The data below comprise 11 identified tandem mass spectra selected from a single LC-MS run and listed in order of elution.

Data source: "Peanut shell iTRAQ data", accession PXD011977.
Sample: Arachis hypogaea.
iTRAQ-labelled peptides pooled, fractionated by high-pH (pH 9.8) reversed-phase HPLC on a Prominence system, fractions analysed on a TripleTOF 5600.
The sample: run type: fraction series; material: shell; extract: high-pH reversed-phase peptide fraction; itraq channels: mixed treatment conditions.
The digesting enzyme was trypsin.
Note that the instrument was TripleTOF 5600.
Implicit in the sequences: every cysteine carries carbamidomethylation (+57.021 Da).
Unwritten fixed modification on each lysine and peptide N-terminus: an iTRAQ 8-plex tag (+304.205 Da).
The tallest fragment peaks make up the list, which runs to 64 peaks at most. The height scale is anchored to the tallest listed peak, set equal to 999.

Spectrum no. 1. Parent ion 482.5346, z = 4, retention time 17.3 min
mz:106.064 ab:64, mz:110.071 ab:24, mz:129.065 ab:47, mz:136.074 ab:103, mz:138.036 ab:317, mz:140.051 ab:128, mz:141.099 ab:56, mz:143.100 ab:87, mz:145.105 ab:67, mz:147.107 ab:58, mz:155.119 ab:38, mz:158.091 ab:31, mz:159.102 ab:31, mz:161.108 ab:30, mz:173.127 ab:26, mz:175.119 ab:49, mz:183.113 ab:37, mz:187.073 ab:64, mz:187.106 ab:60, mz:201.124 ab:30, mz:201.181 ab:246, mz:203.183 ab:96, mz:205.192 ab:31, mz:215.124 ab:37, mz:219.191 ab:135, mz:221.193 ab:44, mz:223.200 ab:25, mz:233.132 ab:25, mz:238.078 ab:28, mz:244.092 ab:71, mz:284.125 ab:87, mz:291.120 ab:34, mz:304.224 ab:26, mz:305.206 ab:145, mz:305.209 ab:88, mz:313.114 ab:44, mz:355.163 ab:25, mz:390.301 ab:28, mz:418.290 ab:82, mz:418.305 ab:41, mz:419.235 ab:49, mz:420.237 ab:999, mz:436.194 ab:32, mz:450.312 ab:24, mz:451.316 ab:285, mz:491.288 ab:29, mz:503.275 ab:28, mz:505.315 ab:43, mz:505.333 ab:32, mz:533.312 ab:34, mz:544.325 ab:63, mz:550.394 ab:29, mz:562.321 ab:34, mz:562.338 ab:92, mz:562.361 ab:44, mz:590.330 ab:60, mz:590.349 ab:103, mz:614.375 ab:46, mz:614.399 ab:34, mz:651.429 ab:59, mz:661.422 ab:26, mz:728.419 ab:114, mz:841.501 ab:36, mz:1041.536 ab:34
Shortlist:
1. ISGVSGEGSVVTVK | fairly high, 90%
Modifications: only the fixed ones; Precursor mass error: -8.0 ppm; Bonds covered: 8 of 13; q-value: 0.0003
Annotated peaks:
a(1) 390.301
b(1) 418.290
y(1) 451.316
b(2) 505.333
y(2) 550.394
b(3) 562.361
y(9)++ 590.349
y(3) 651.429
b(4) 661.422

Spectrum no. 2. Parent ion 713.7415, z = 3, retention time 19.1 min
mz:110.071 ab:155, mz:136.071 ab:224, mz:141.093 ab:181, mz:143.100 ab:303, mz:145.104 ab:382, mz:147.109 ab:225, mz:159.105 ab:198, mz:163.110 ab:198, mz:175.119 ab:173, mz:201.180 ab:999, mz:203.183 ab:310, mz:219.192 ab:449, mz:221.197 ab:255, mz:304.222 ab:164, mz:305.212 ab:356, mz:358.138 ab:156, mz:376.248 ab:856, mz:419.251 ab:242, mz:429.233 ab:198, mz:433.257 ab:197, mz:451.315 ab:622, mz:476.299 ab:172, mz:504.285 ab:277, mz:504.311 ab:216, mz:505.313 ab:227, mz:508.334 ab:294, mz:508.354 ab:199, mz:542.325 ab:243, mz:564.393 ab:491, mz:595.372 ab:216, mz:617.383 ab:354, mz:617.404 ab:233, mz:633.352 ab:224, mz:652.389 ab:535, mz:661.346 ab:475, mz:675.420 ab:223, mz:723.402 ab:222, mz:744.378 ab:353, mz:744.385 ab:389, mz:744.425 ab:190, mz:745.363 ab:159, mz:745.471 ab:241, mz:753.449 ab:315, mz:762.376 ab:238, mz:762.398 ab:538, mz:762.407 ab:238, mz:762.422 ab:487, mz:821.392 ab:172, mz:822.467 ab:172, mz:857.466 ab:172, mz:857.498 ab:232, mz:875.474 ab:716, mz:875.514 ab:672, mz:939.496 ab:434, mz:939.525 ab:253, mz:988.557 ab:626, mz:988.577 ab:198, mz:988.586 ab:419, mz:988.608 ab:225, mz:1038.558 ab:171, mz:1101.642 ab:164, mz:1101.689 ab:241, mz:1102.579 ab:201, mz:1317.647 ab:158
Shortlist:
1. NNQTLILVGETGSGK | high, 99%
Modifications: only the fixed ones; Precursor mass error: -6.1 ppm; Bonds covered: 12 of 14; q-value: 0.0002
Annotated peaks:
whole tag 305.212
b(1) 419.251
y(1) 451.315
a(2) 505.313
y(2) 508.334
y(3) 595.372
a(3) 633.352
y(4) 652.389
b(3) 661.346
b(4)-H2O 744.385
b(4)-NH3 745.363
y(5) 753.449
b(4) 762.407
b(5)-H2O 857.466
b(5) 875.474
y(7) 939.496
b(6) 988.577
y(8) 1038.558
b(7) 1101.642

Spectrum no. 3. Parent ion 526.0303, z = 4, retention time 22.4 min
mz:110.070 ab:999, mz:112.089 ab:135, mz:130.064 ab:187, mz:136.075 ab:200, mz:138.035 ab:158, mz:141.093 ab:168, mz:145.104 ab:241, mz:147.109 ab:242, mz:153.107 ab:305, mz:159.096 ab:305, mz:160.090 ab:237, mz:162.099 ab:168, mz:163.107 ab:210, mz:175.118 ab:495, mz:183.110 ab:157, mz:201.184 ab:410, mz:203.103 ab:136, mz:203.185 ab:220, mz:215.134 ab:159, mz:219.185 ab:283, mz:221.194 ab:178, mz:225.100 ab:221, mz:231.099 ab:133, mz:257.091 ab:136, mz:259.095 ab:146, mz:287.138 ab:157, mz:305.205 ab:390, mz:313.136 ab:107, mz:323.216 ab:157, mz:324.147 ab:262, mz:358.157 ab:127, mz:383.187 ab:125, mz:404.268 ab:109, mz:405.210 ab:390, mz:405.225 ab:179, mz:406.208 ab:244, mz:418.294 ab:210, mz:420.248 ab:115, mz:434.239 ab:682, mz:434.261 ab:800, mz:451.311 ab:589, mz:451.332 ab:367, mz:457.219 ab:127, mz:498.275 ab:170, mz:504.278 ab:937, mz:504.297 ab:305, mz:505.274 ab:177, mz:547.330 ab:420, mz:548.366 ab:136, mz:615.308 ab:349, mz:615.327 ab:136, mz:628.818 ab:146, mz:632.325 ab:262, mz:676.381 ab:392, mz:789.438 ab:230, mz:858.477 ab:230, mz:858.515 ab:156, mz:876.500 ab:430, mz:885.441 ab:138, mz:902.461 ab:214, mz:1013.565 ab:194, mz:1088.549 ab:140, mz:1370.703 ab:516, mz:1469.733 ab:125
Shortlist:
1. EIEISHWGNVQVTER | high, 99%
Modifications: only the fixed ones; Precursor mass error: +0.7 ppm; Bonds covered: 11 of 14; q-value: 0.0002
Annotated peaks:
imm. H 110.070
y(1) 175.118
int TE-CO 203.103
int SH 225.100
int TE 231.099
y(2)-NH3 287.138
int HW 324.147
y(3) 405.210
b(1) 434.261
int WGNV 457.219
b(6)-H2O++ 498.275
y(4) 504.278
b(2) 547.330
y(5)-NH3 615.308
y(5) 632.325
b(3) 676.381
b(5)-H2O 858.477
b(5) 876.500
y(8)-NH3 885.441
y(8) 902.461
b(6) 1013.565
y(9) 1088.549
b(9) 1370.703

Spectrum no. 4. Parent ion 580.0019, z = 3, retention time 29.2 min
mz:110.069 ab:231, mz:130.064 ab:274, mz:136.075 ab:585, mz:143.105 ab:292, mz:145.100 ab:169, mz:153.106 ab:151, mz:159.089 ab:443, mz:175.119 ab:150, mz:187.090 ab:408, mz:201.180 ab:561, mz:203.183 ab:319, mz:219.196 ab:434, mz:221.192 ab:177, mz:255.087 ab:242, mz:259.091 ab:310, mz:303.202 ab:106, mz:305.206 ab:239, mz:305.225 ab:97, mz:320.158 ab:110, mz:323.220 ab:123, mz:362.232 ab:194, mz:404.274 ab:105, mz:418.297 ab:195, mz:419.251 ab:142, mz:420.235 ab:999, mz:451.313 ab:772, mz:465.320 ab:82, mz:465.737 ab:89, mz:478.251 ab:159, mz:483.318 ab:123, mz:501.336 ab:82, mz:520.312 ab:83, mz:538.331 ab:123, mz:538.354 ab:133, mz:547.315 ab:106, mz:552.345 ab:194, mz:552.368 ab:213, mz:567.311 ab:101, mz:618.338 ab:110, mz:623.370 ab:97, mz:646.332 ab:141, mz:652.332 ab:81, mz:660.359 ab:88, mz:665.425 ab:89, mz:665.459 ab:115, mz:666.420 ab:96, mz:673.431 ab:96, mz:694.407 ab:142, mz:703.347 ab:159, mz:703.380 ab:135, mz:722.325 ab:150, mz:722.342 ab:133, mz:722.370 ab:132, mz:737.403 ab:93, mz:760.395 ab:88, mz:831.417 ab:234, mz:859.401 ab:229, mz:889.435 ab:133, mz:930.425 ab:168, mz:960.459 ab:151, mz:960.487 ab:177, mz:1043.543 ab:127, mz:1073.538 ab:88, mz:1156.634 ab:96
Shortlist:
1. DPEGWAILTK | high, 99%
Modifications: only the fixed ones; Precursor mass error: -4.8 ppm; Bonds covered: 8 of 9; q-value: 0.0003
Annotated peaks:
imm. W 159.089
b(1) 420.235
y(1) 451.313
y(7)-NH3++ 538.331
y(2) 552.368
a(3) 618.338
b(3) 646.332
y(3) 665.459
b(4) 703.347
b(5) 889.435
b(6) 960.487
b(7) 1073.538

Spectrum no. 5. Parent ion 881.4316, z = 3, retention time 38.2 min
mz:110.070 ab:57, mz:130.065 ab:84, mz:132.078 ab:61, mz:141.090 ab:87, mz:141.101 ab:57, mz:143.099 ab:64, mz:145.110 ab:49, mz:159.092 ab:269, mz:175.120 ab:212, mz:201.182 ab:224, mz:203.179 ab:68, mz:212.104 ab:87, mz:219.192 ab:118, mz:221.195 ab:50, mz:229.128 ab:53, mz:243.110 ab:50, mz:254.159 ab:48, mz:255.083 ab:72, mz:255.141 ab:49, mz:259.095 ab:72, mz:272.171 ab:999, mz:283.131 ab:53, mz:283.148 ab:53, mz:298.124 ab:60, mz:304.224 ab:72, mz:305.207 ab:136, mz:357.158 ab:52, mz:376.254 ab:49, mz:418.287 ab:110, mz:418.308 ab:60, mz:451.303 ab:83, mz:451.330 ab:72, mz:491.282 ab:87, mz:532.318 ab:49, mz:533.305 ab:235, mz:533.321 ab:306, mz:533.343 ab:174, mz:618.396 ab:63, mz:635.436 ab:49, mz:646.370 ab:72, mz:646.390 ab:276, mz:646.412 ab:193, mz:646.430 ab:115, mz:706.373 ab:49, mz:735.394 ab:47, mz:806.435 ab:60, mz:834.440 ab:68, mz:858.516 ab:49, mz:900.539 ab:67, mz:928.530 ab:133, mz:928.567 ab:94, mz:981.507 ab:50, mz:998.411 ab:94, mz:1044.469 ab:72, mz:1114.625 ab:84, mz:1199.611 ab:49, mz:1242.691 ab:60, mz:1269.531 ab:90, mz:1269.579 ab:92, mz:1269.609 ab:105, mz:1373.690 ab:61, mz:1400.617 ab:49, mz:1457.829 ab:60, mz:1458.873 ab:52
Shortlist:
1. LDIPNAWQMPQGGIDEGEDPR | fairly high, 90%
Modifications: only the fixed ones; Precursor mass error: -0.7 ppm; Bonds covered: 9 of 20; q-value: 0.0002
Annotated peaks:
imm. W 159.092
y(1) 175.120
int QGG 243.110
y(2)-NH3 255.141
y(2) 272.171
int QMP 357.158
b(2) 533.321
b(3) 646.412
b(6) 928.530
y(10) 1044.469
b(7) 1114.625
b(8) 1242.691
y(12) 1269.579
y(13) 1400.617

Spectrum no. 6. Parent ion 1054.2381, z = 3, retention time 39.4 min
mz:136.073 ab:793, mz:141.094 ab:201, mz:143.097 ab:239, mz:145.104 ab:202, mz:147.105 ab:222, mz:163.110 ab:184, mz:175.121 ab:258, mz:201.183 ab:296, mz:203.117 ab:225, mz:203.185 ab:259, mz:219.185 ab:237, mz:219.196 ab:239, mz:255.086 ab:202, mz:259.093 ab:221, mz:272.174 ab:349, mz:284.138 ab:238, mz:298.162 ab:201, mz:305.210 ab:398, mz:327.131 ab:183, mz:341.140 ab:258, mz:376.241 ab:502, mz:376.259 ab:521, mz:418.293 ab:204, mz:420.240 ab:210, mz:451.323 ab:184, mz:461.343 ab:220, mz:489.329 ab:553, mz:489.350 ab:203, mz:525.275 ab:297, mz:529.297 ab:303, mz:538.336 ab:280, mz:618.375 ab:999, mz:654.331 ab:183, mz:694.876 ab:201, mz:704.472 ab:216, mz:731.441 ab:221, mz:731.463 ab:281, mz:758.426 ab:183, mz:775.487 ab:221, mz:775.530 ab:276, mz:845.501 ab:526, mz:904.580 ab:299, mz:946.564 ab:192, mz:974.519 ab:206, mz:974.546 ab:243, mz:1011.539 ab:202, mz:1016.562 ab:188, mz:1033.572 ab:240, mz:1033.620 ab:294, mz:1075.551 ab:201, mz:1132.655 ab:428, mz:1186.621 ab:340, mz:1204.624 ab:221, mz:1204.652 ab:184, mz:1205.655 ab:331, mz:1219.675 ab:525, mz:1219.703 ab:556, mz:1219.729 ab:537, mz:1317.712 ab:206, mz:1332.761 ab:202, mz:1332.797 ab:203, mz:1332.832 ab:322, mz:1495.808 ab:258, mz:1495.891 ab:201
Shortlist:
1. ALELNETELAGGYYLSVEEAKPR | high, 98%
Modifications: only the fixed ones; Precursor mass error: +0.4 ppm; Bonds covered: 13 of 22; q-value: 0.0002
Annotated peaks:
y(1) 175.121
y(2) 272.174
whole tag 305.210
a(2) 461.343
b(2) 489.329
b(3) 618.375
y(3) 704.472
b(4) 731.463
b(5) 845.501
b(6) 974.546
y(6)-NH3 1016.562
y(7) 1132.655
b(8)-H2O 1186.621
b(8) 1204.624
y(8) 1219.703
b(9) 1317.712
y(9) 1332.797

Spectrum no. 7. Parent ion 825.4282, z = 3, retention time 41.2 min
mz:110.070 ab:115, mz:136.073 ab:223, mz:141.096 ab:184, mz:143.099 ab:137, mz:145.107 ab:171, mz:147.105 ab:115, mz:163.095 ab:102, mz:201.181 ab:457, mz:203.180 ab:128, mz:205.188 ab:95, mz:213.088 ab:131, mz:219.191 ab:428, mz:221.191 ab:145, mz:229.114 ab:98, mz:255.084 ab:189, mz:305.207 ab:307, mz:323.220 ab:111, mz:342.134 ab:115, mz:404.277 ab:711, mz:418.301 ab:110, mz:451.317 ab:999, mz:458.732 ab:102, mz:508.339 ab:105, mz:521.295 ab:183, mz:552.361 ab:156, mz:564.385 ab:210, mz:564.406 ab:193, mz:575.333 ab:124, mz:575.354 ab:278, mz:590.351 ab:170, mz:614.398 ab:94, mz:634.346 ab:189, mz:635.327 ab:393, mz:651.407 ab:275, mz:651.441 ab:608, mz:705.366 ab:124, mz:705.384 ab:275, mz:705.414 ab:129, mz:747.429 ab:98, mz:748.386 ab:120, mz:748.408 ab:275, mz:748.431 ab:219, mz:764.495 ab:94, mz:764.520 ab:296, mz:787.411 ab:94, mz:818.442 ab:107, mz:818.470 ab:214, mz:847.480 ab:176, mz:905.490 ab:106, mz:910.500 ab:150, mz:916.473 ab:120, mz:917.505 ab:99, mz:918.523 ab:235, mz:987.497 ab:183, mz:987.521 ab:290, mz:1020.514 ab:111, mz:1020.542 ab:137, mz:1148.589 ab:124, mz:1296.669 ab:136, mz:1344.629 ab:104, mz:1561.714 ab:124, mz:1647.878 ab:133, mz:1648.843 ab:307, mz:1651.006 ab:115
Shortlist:
1. VWDLSDQDNDSMLSLK | high, 99%
Modifications: only the fixed ones; Precursor mass error: +0.3 ppm; Bonds covered: 11 of 15; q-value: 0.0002
Annotated peaks:
b(1) 404.277
y(1) 451.317
y(2) 564.406
b(2) 590.351
y(3) 651.441
b(3) 705.384
y(4) 764.520
b(4) 818.470
b(5) 905.490
b(6) 1020.542
b(7) 1148.589
b(11)-H2O 1561.714

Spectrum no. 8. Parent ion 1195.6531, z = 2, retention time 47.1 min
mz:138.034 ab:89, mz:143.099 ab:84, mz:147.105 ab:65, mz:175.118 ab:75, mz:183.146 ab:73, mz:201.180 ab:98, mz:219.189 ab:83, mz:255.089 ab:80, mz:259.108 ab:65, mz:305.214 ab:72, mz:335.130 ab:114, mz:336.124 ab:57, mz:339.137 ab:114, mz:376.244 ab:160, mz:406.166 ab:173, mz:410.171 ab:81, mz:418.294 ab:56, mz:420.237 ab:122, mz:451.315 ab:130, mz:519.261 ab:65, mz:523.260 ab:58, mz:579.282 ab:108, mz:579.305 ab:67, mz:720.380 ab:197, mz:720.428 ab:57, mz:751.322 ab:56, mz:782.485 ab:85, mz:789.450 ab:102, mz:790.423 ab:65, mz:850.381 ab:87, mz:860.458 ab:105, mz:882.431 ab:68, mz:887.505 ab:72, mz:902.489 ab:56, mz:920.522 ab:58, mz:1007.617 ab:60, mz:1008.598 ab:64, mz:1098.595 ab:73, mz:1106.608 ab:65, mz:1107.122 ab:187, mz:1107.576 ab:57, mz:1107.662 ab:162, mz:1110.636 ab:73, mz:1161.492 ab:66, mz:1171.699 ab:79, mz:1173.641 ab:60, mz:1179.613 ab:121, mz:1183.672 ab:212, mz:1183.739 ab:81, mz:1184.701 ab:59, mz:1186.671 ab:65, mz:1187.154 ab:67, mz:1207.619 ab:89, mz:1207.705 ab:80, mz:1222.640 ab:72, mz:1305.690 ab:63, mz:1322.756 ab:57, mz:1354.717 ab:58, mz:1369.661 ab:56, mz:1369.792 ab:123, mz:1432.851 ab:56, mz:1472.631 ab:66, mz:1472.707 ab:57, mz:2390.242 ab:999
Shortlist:
1. ATQDLSTWPLIAPLPSYGR | fairly high, 90%
Modifications: only the fixed ones; Precursor mass error: -1.3 ppm; Bonds covered: 6 of 18; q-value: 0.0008
Annotated peaks:
y(1) 175.118
b(1) 376.244
y(5) 579.282
b(4) 720.380
y(8) 860.458
b(6)-H2O 902.489
y(11) 1183.672
precursor-NH3++ 1187.154
b(8) 1207.619

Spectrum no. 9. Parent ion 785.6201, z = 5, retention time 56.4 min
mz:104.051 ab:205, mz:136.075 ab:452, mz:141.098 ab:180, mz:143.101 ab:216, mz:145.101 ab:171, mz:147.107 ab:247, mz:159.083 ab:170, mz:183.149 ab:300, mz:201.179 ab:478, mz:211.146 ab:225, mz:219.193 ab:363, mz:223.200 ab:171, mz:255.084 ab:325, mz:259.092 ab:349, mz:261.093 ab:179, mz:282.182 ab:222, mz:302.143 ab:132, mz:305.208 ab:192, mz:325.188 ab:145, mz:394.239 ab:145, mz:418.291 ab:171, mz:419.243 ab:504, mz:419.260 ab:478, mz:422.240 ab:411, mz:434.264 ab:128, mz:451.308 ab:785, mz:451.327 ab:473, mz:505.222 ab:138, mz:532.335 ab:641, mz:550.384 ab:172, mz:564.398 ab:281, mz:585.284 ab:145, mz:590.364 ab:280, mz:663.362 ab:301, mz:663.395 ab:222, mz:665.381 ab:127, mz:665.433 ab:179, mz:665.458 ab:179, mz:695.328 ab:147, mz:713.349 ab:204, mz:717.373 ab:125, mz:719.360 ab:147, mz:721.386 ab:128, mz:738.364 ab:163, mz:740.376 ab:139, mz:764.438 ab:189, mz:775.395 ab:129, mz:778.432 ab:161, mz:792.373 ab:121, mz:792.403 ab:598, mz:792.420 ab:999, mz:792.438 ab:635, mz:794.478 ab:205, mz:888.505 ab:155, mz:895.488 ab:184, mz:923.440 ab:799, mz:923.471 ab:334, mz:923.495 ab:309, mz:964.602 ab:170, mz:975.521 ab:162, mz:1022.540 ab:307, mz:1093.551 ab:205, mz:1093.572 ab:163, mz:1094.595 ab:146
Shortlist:
1. NIMEMVAPAGPVYQAGTLSGNPLAMAAGIETLK | fairly high, 90%
Modifications: only the fixed ones; Precursor mass error: -4.6 ppm; Bonds covered: 10 of 32; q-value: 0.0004
Annotated peaks:
imm. M 104.051
imm. Y 136.075
int PLA 282.182
int NPL 325.188
b(1) 419.260
int PAGPV 422.240
b(2) 532.335
y(2) 564.398
y(3) 665.458
b(4)-NH3 775.395
b(4) 792.420
y(4) 794.478
b(5) 923.471
y(6) 964.602
b(6) 1022.540
b(7) 1093.572

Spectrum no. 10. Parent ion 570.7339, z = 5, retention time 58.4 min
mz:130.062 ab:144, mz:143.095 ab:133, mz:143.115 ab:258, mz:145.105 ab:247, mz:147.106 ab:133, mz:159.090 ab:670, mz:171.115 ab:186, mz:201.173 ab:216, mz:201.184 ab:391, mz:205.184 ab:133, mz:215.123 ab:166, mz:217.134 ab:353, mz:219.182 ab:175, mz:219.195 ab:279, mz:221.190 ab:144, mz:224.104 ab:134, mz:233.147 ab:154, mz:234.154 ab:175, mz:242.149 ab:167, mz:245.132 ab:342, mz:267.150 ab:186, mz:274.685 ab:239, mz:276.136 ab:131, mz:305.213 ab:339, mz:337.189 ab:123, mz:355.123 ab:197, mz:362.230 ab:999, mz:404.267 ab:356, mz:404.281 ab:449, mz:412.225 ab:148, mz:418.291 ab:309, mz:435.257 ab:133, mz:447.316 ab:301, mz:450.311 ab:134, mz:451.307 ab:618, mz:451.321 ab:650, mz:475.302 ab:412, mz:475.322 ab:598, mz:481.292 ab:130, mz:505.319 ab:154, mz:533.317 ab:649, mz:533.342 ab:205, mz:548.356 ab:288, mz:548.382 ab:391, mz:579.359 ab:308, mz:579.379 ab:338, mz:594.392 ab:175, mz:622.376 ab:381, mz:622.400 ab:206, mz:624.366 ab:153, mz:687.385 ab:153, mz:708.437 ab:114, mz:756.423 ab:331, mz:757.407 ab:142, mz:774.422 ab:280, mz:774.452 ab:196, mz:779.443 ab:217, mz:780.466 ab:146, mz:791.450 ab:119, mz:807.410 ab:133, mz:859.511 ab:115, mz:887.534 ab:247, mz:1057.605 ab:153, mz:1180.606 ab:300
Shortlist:
1. VEPGSIVAVFGLGTVGLAVAEGAK | fairly high, 90%
Modifications: only the fixed ones; Precursor mass error: -6.7 ppm; Bonds covered: 8 of 23; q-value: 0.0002
Annotated peaks:
b(1) 404.281
y(1) 451.321
a(2) 505.319
b(2) 533.317
y(3) 579.379
b(4) 687.385
b(5)-H2O 756.423
b(5) 774.422
y(5) 779.443
b(8) 1057.605

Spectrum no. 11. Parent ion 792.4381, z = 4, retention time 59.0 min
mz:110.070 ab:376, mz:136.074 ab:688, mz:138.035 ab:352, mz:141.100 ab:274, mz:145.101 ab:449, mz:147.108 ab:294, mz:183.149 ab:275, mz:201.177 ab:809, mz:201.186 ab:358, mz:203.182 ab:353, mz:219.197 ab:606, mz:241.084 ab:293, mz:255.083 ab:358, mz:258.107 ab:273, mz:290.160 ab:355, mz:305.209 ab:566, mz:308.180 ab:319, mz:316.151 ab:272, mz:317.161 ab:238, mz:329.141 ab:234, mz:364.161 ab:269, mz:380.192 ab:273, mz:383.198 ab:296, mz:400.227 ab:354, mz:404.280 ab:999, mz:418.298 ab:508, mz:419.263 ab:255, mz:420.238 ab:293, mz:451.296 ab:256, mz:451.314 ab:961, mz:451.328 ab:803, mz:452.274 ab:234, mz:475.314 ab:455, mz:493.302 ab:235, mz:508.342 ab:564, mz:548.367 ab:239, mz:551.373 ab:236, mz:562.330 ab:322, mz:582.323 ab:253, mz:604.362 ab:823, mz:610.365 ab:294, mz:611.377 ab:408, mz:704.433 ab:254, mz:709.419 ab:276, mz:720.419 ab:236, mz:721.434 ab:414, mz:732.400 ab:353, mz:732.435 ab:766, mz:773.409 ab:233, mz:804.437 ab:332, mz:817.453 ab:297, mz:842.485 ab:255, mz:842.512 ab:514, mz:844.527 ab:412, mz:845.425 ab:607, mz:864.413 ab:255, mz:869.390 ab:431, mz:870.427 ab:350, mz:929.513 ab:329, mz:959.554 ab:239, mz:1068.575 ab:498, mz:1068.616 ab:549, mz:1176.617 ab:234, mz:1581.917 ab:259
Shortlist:
1. VAEQLLQEFQSTGIHIPEPFFK | fairly high, 90%
Modifications: only the fixed ones; Precursor mass error: -2.9 ppm; Bonds covered: 6 of 21; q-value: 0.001
Annotated peaks:
imm. H 110.070
b(1) 404.280
y(1) 451.314
b(2) 475.314
b(3) 604.362
y(4) 842.512
y(6) 1068.616